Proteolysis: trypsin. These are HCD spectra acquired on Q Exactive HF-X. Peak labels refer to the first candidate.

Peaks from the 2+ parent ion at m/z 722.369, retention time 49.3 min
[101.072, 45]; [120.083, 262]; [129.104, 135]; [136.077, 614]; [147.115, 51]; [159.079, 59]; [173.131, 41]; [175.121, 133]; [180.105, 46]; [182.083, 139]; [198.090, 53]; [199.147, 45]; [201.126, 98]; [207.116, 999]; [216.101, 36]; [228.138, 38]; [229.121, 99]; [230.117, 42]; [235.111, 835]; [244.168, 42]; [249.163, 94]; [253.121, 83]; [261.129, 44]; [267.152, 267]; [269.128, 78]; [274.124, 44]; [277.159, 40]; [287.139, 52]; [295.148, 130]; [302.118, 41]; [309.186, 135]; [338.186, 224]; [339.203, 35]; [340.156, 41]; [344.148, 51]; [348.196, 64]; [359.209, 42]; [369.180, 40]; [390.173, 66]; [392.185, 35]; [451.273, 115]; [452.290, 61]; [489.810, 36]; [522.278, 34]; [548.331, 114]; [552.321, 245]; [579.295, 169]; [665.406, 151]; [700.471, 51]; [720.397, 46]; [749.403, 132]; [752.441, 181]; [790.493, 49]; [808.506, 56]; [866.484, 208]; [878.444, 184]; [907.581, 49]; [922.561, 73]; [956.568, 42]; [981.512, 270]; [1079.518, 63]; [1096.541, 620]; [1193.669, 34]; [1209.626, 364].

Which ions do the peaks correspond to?
175.121,y1 +R
338.186,y2 +Y
451.273,y3 +I
552.321,y4 +T
665.406,y5 +L
752.441,y6 +S
866.484,y7 +N
981.512,y8 +D
1096.541,y9 +D
1209.626,y10 +L
235.111,b2 +AY
348.196,b3 +L
1079.518,y9-NH3
207.116,a2
173.131,internal SL-CO
201.126,internal SL
229.121,internal LD
249.163,internal YL-CO
277.159,internal YL
344.148,internal LDD
392.185,internal YLD
136.077,imm(Y)

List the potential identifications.
AYLDDNSLTIYR
Est. probability: 0.99
Competing matches: none close

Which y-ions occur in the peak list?
y1, y2, y3, y4, y5, y6, y7, y8, y9 and y10.

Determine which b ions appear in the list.
b2 and b3.

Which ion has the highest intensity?
m/z 207.116, ion a2, the first 2 residues (AY), charge 1+, minus CO.

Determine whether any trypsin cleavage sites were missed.
No.